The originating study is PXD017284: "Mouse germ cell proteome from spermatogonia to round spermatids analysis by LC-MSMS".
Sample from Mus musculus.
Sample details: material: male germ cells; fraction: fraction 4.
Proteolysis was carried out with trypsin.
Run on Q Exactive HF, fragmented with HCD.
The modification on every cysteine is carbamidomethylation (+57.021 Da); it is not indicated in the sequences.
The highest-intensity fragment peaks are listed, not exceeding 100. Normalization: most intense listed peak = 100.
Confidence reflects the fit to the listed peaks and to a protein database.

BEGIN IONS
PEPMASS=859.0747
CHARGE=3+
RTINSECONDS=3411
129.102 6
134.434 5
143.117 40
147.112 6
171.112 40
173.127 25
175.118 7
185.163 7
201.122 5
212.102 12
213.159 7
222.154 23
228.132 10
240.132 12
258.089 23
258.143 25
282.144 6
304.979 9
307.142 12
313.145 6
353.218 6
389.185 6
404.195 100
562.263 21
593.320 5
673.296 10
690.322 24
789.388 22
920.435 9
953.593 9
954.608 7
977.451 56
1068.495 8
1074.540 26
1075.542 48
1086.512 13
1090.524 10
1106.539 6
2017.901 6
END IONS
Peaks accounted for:
* 147.112 = y_1
* 307.142 = y_2
* 404.195 = y_3
* 562.263 = y_5
* 690.322 = y_6
* 789.388 = y_7
* 920.435 = y_8
* 977.451 = y_9
* 1090.524 = y_10
* 171.112 = b_2
* 258.143 = b_3
* 1086.512 = b_10
* 129.102 = y_1-H2O
* 673.296 = y_6-NH3
* 240.132 = b_3-H2O
* 353.218 = b_4-H2O
* 1068.495 = b_10-H2O
* 143.117 = a_2
* 173.127 = int. SI-CO
* 201.122 = int. SI
* 212.102 = int. PN
* 228.132 = int. IN
* 258.089 = int. PC
* 389.185 = int. SLGM
Candidates, best first: {"VASINDFHTTPNTSLGMVQGTPCK": "high"}
Modified residues: only the fixed ones
Formula: C109H175N31O37S2
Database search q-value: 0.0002
Taxon: Mus musculus
Observed mass: 2574.202 Da
Order not shown by the fragments: V1-A2, I4-T10, P11-S14, G20-T21